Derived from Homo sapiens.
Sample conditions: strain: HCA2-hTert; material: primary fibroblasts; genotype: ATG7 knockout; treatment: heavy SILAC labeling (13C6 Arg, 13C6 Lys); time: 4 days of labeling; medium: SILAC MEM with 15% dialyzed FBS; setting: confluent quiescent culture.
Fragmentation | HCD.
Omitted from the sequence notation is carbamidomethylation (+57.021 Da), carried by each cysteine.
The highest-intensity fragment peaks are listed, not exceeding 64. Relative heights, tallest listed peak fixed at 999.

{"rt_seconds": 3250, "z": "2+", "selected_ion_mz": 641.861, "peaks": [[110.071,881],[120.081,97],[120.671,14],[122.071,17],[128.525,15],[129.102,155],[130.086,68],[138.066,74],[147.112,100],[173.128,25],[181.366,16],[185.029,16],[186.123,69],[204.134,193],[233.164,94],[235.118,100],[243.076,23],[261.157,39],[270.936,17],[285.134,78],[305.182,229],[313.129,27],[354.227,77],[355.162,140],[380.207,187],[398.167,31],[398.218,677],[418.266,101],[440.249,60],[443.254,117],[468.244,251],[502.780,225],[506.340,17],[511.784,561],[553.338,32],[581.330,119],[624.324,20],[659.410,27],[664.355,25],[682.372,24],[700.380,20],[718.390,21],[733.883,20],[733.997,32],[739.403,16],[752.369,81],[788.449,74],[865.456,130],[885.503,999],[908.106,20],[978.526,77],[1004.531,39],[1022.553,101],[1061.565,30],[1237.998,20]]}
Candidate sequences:
- IFHPEQLITGK 50%
- LFHPEQLITGK 50%
These differ only by I and L, which have the same mass.
Identified fragments (top candidate):
885.503	y(8)+
110.071	immonium H
398.218	b(3)+
511.784	y(9)++
468.244	internal-PEQL
305.182	y(3)+
502.780	y(9)-H2O++
204.134	y(2)+
380.207	b(3)-H2O+
129.102	y(1)-H2O+
355.162	internal-PEQ
865.456	b(7)+
581.330	internal-PEQLI
443.254	y(8)++
1022.553	y(9)+
418.266	y(4)+
235.118	internal-HP
147.112	y(1)+
120.081	immonium F
233.164	a(2)+
752.369	b(6)+
285.134	internal-FH
978.526	b(8)+
788.449	y(7)+
186.123	y(2)-H2O+
130.086	y(1)-NH3+
261.157	b(2)+
1061.565	b(9)-H2O+
659.410	y(6)+
682.372	internal-PEQLIT